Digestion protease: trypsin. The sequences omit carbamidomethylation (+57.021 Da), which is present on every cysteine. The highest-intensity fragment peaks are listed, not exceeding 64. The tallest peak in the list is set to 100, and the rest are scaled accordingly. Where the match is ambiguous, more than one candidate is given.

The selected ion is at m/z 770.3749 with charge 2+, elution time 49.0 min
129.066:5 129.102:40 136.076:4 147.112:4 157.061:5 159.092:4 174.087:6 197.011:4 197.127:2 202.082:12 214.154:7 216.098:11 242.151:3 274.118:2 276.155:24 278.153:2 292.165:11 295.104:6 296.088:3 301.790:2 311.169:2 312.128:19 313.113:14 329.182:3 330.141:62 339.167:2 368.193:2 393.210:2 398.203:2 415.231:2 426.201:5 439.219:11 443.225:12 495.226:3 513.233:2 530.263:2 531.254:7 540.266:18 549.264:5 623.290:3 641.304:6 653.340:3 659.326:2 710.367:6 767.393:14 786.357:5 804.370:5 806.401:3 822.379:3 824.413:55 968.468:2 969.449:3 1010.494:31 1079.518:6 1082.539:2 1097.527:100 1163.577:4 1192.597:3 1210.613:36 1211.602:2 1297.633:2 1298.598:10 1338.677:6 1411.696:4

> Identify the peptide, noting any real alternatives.
NSQISWGGGLTYKE
How sure: 99%
Also possible: none in contention

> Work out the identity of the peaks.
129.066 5 unassigned
129.102 40 unassigned
136.076 4 imm. Y
147.112 4 unassigned
157.061 5 unassigned
159.092 4 imm. W
174.087 6 a2
197.011 4 unassigned
197.127 2 unassigned
202.082 12 b2
214.154 7 QI-CO internal
216.098 11 SQ internal
242.151 3 QI internal
274.118 2 SW internal
276.155 24 y2
278.153 2 unassigned
292.165 11 YK internal
295.104 6 unassigned
296.088 3 unassigned
301.790 2 unassigned
311.169 2 SQI-H2O internal
312.128 19 b3-H2O
313.113 14 b3-NH3
329.182 3 SQI internal
330.141 62 b3
339.167 2 unassigned
368.193 2 unassigned
393.210 2 TYK internal
398.203 2 unassigned
415.231 2 a4
426.201 5 b4-NH3
439.219 11 y3
443.225 12 b4
495.226 3 unassigned
513.233 2 b5-NH3
530.263 2 unassigned
531.254 7 unassigned
540.266 18 y4
549.264 5 y10++
623.290 3 unassigned
641.304 6 unassigned
653.340 3 unassigned
659.326 2 unassigned
710.367 6 y6
767.393 14 y7
786.357 5 unassigned
804.370 5 unassigned
806.401 3 y8-H2O
822.379 3 unassigned
824.413 55 y8
968.468 2 unassigned
969.449 3 unassigned
1010.494 31 y9
1079.518 6 y10-H2O
1082.539 2 unassigned
1097.527 100 y10
1163.577 4 unassigned
1192.597 3 y11-H2O
1210.613 36 y11
1211.602 2 unassigned
1297.633 2 unassigned
1298.598 10 unassigned
1338.677 6 y12
1411.696 4 unassigned

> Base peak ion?
m/z 1097.527 is labelled y10, which refers to the last 10 residues (SWGGGLTYKE), charge 1+.

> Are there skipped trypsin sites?
Cleavage was missed after K13, for a total of 1.

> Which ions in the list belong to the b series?
b2, b3 and b4.

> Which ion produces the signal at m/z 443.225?
You are looking at b4 at m/z 443.225, which corresponds to the first 4 residues (NSQI), charge 1+.